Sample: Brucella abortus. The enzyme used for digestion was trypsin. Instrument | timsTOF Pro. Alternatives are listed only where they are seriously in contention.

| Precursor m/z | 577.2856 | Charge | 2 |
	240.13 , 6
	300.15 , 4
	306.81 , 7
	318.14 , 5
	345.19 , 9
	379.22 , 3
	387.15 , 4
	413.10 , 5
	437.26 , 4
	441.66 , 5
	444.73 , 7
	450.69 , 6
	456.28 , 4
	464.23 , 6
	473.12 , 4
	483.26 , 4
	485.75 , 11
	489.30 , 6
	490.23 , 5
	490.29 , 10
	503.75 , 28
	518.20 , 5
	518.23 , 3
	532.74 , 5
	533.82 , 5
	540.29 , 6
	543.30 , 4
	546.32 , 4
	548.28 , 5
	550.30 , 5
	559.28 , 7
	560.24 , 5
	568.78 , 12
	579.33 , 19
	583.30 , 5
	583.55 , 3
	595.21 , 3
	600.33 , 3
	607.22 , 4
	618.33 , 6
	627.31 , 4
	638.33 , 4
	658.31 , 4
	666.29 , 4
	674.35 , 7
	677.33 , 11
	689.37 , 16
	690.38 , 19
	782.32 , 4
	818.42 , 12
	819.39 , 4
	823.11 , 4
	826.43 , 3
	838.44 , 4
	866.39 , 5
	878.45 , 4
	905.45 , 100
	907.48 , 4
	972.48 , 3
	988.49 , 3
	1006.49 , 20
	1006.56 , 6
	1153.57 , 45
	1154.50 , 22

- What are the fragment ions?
  y3 +WKR (489.30), y4 +E (618.33), y5 +A (689.37), y5++ (345.19), y6 +E (818.42), y7 +S (905.45), y8 +T (1006.49), y8++ (503.75), b8++ (490.23), y4-H2O (600.33), y8-H2O (988.49), b3-H2O (318.14), b5-H2O (518.23), parent-NH3++ (568.78), parent (1153.57)

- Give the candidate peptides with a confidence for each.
  FTSEAEWKR (0.99)

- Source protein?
  LPS-assembly protein LptD (lptD, Q57E55), residues 464 to 472.

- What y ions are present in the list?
  y3, y4, y5, y6, y7 and y8.

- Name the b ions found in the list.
  b8.

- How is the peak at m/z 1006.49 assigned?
  You are looking at y8 at m/z 1006.49, which corresponds to the last 8 residues (TSEAEWKR), charge 1+.